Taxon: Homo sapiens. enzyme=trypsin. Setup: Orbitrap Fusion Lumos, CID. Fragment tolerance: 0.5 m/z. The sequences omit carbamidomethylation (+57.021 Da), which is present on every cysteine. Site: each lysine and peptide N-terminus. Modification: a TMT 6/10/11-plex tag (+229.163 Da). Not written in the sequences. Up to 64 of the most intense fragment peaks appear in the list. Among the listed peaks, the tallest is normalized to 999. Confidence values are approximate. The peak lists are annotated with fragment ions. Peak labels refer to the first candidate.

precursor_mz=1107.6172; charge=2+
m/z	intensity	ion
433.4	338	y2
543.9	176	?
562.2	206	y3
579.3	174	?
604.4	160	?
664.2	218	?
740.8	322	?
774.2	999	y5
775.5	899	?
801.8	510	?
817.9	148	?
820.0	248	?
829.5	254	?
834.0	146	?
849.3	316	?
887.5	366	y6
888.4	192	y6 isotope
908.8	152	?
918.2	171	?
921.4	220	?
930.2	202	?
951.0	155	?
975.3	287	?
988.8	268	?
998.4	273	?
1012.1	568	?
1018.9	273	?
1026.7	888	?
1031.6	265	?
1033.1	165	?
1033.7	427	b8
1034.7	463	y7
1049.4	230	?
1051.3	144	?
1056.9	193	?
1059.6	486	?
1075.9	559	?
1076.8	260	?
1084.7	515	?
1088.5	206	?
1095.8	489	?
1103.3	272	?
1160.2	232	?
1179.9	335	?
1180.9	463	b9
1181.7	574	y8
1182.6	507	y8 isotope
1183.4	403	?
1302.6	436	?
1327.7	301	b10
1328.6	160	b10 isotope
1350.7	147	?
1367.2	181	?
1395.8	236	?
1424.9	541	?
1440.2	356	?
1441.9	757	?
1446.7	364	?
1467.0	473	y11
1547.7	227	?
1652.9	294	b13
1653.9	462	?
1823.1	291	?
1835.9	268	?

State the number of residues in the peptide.
The peptide has 16 residues.

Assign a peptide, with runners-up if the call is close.
YLGNATAIFFLPDEGK, probability 99%

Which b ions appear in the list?
b8, b9, b10 and b13.